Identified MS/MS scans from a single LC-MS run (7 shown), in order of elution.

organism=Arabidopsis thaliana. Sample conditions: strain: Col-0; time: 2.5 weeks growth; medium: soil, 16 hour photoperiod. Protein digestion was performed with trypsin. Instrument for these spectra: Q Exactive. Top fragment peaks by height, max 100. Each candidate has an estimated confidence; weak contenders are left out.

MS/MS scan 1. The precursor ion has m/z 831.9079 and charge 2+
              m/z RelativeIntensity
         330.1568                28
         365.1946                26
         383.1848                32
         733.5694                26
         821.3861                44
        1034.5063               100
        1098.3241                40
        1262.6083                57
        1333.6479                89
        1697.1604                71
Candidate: ETVAEVNVETVDTEK (prob. 0.90)
Backbone bonds with an ion: 4 of 14; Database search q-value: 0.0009; Observed mass: 1661.801 Da; Residues whose order the peaks leave open: E1-V3, E5-V6, N7-V8, E9-K15
Explained peaks: 821.3861 [y7], 1034.5063 [y9], 1262.6083 [y11], 1333.6479 [y12]

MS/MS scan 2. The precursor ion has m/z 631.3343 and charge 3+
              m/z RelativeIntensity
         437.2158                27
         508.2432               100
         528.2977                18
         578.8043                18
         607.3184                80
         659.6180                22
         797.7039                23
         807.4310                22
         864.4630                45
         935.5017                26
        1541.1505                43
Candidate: KVVGQETSQAGSLVAFDR (prob. 0.90)
Backbone bonds with an ion: 6 of 17; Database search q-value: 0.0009; Observed mass: 1890.981 Da; Residues whose order the peaks leave open: K1-Q9, S12-L13, F16-R18
Explained peaks: 437.2158 [y3], 508.2432 [y4], 607.3184 [y5], 807.4310 [y7], 864.4630 [y8], 935.5017 [y9]

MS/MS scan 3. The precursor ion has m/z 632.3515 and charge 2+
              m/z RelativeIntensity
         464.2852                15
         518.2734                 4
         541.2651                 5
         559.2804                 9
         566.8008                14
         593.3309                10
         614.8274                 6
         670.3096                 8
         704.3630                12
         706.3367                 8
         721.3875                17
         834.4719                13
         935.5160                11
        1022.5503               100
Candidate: LQSTIQEFIGK (prob. 0.99)
Backbone bonds with an ion: 6 of 10; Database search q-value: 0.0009; Observed mass: 1262.688 Da; Residues whose order the peaks leave open: L1-Q2, F8-K11
Explained peaks: 464.2852 [y4], 566.8008 [y10-H2O++], 593.3309 [y5], 704.3630 [y6-NH3], 721.3875 [y6], 834.4719 [y7], 935.5160 [y8], 1022.5503 [y9]

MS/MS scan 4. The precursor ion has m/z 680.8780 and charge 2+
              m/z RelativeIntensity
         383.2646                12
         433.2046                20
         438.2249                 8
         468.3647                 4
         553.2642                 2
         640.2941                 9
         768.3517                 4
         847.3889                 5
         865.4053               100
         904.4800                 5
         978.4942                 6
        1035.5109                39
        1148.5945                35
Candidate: LVIGLPQSDGSFK (prob. 0.99)
Backbone bonds with an ion: 7 of 12; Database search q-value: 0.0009; Observed mass: 1359.741 Da; Residues whose order the peaks leave open: L1-V2, D9-K13
Explained peaks: 383.2646 [b4], 433.2046 [y8++], 553.2642 [y5], 640.2941 [y6], 768.3517 [y7], 847.3889 [y8-H2O], 865.4053 [y8], 978.4942 [y9], 1035.5109 [y10], 1148.5945 [y11]

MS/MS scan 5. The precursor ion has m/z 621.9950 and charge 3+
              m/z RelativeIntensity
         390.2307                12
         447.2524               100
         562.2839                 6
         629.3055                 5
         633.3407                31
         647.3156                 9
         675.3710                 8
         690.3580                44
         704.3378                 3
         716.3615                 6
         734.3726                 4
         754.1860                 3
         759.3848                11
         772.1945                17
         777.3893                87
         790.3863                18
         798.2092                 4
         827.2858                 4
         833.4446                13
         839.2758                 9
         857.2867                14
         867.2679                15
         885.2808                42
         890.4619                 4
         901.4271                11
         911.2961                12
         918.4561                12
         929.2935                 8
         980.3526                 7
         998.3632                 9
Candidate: FKEELSVLQDLDAQTK (prob. 0.90)
Backbone bonds with an ion: 7 of 15; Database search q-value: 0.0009; Observed mass: 1862.963 Da; Residues whose order the peaks leave open: F1-S6, A13-K16
Explained peaks: 447.2524 [y4], 562.2839 [y5], 675.3710 [y6], 716.3615 [b6-H2O], 734.3726 [b6], 790.3863 [y7], 833.4446 [b7], 901.4271 [y8-NH3], 918.4561 [y8]

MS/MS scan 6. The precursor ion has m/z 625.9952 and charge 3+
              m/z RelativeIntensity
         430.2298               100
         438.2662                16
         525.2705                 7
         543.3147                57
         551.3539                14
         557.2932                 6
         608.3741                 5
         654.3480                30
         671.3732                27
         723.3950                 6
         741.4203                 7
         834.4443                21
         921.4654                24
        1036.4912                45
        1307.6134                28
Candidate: AIIGTIGDVDSYQLPDAK (prob. 0.90)
Backbone bonds with an ion: 8 of 17; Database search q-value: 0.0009; Observed mass: 1874.964 Da; Residues whose order the peaks leave open: A1-I6, G7-D8, P15-K18
Explained peaks: 430.2298 [y4], 438.2662 [b5-H2O], 543.3147 [y5], 551.3539 [b6-H2O], 608.3741 [b7-H2O], 654.3480 [y6-NH3], 671.3732 [y6], 723.3950 [b8-H2O], 741.4203 [b8], 834.4443 [y7], 921.4654 [y8], 1036.4912 [y9], 1307.6134 [y12]

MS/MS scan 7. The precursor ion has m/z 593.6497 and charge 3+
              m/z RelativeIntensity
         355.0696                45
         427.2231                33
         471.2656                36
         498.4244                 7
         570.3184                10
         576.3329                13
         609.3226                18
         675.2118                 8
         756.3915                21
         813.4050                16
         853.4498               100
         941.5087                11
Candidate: LGTAQVQDLPFFDTVK (prob. 0.90)
Backbone bonds with an ion: 5 of 15; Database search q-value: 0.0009; Observed mass: 1777.927 Da; Residues whose order the peaks leave open: L1-V6, Q7-D8, F12-K16
Explained peaks: 427.2231 [y7++], 570.3184 [b6], 609.3226 [y5], 756.3915 [y6], 813.4050 [b8], 853.4498 [y7]